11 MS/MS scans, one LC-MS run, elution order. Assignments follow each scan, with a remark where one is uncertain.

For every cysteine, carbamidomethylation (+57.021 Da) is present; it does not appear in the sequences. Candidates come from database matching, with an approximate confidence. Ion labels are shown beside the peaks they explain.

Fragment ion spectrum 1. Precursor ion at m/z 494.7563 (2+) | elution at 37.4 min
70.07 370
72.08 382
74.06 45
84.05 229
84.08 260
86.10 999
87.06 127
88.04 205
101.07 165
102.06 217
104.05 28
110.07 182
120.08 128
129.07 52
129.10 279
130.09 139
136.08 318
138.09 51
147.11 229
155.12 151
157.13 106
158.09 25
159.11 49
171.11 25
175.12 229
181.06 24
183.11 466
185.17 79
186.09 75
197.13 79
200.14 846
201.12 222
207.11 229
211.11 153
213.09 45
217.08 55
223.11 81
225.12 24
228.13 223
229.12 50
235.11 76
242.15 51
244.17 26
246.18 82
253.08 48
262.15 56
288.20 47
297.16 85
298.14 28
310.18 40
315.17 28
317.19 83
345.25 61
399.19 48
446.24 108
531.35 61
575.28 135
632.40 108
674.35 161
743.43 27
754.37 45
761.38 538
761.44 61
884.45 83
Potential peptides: no peptide assigned

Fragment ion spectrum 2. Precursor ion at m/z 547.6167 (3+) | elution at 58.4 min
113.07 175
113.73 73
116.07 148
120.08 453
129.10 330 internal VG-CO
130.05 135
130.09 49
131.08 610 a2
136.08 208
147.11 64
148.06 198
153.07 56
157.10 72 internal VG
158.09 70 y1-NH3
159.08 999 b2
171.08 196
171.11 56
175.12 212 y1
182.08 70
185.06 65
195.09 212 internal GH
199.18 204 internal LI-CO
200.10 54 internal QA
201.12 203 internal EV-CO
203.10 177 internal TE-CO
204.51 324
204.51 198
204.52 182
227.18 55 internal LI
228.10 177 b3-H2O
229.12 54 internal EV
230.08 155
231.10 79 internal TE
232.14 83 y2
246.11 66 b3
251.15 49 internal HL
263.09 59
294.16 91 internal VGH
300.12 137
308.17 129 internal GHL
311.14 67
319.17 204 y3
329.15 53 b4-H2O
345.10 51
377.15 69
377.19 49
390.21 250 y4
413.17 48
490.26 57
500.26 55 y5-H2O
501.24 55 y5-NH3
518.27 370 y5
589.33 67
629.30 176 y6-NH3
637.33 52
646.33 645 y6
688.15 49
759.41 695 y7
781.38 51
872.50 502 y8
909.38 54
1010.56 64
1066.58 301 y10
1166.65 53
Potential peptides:
- TGSTEVGHLIQQASGR: high
Chemical formula: C67H113N23O25
Mass error: +0.3 ppm
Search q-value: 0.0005
Peptide ends: one end was not made by the enzyme
Order taken from the database: T1-G2, T4-V6, G7-H8

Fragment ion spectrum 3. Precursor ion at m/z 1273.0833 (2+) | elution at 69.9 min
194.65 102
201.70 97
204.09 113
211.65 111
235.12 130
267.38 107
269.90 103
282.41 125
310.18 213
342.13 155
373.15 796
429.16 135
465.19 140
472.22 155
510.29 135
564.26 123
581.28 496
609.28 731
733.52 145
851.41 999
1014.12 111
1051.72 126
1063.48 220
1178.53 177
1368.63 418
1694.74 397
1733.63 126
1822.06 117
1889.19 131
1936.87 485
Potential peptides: no peptide assigned

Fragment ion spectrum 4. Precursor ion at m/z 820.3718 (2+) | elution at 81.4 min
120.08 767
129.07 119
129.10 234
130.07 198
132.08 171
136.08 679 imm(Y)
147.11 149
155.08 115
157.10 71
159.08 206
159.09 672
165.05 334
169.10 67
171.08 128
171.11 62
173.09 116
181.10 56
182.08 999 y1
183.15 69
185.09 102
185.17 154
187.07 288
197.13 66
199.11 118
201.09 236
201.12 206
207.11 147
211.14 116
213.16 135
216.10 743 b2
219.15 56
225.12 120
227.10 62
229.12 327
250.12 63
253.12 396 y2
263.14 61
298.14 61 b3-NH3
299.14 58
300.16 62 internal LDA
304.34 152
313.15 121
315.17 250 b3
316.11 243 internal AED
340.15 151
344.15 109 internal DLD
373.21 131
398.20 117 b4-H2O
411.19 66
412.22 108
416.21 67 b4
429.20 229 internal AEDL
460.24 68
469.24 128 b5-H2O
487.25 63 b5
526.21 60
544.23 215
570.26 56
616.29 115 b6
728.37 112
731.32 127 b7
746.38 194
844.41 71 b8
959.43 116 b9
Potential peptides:
- TNVTAEDLDAELDAY: high
Chemical formula: C69H106N16O30
Mass error: +1.8 ppm
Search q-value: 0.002
Peptide ends: one end was not made by the enzyme
Order taken from the database: T1-N2, A10-D13

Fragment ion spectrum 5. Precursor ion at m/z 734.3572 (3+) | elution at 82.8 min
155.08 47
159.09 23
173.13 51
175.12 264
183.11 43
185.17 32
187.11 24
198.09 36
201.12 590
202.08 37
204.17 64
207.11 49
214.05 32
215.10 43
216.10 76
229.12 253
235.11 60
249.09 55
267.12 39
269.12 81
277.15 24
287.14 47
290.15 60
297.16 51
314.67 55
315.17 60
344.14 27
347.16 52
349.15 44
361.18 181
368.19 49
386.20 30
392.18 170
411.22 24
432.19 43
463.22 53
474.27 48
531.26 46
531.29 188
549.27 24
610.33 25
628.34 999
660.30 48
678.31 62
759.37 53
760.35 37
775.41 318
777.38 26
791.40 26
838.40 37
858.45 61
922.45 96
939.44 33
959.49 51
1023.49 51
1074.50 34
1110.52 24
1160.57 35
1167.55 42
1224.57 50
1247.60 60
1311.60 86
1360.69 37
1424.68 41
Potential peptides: no reliable match

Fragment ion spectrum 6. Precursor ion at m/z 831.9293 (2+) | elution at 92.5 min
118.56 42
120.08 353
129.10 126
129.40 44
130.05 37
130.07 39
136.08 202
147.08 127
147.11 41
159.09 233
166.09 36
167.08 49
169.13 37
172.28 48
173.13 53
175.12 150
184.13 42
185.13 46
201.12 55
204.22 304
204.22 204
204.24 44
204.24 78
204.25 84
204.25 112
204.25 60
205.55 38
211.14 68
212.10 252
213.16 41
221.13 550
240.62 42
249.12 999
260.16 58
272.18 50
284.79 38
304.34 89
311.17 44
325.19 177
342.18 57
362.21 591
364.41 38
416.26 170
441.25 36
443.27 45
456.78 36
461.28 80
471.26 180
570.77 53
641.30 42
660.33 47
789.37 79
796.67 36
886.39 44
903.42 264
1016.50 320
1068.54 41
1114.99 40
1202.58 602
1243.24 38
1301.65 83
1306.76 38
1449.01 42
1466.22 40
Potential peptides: no confident match

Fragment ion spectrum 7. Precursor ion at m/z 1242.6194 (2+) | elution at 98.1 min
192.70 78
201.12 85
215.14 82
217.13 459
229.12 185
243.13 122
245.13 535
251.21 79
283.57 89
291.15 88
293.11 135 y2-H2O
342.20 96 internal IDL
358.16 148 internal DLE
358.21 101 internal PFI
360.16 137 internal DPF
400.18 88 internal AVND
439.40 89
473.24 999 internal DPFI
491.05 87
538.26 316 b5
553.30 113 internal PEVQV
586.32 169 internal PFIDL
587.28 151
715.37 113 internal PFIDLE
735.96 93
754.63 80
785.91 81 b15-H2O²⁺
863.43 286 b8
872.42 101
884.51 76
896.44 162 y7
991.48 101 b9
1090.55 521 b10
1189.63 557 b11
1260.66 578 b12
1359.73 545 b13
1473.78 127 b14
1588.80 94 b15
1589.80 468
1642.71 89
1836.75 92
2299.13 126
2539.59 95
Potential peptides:
- ASLEHPEVQVVAVNDPFIDLEY: fairly high
Chemical formula: C113H170N26O37
Mass error: +0.9 ppm
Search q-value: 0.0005
Peptide ends: one end was not made by the enzyme
Order taken from the database: A1-H5, P6-V8, P16-Y22

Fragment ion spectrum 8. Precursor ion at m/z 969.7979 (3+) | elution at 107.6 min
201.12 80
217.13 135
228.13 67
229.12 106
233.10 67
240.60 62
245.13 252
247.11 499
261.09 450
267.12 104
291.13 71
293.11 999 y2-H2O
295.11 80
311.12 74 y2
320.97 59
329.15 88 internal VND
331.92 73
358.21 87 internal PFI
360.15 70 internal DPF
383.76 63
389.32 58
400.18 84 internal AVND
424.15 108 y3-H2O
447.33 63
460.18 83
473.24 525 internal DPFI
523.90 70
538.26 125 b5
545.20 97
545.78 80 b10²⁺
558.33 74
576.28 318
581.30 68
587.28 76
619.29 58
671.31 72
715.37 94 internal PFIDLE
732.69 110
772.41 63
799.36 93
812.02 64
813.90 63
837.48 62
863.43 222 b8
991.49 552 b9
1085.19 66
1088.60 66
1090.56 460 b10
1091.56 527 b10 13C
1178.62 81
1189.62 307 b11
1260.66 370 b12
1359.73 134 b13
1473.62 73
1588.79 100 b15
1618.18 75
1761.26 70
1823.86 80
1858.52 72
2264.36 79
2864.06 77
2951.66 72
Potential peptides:
- ASLEHPEVQVVAVNDPFIDLEYMEY: fairly high
Chemical formula: C132H195N29O43S
Mass error: +1.2 ppm
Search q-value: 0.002
Peptide ends: one end was not made by the enzyme
Order taken from the database: A1-H5, P6-V8, N14-D15, P16-M23, E24-Y25

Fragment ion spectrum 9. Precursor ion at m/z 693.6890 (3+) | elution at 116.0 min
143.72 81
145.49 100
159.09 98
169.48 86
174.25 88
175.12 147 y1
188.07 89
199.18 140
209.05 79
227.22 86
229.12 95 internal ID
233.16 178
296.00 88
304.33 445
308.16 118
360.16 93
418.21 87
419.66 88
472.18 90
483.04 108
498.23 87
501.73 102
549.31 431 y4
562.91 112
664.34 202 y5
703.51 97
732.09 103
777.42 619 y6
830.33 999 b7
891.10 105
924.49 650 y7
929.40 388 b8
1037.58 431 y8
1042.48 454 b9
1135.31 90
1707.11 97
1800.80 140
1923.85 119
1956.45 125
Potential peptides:
- RDEEGQDVLLFIDNIFR: high
Chemical formula: C92H143N25O30
Mass error: +0.9 ppm
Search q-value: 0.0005
Peptide ends: one end was not made by the enzyme
Order taken from the database: R1-D7, N14-F16

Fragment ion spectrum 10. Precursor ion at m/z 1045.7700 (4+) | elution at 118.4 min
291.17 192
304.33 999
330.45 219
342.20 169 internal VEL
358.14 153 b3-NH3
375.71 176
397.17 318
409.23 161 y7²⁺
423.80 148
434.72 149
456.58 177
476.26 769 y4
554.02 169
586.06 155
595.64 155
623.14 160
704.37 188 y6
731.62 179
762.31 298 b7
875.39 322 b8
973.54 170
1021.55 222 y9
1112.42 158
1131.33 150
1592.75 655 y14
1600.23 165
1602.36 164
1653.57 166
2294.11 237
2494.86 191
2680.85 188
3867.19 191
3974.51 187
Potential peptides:
- QVM[Oxidation]DSGQLVSDALVVELIDDNLSKPECANGFLLDGFPR as its M+2 isotope: low

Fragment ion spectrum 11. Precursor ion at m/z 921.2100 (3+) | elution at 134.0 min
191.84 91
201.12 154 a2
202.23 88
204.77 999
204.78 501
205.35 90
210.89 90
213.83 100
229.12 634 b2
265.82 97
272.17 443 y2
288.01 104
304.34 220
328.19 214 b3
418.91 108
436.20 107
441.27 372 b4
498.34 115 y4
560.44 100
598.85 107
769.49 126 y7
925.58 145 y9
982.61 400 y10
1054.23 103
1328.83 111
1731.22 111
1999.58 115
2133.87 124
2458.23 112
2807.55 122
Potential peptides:
- DIVLLDVTPLSLGVETLGGVATVLIPR as its M+1 isotope: fairly high
Chemical formula: C126H218N30O38
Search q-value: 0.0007
Order taken from the database: D1-I2, L5-L17, G19-V20, A21-V23, P26-R27

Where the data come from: Digestion: trypsin. Spectra from Q Exactive.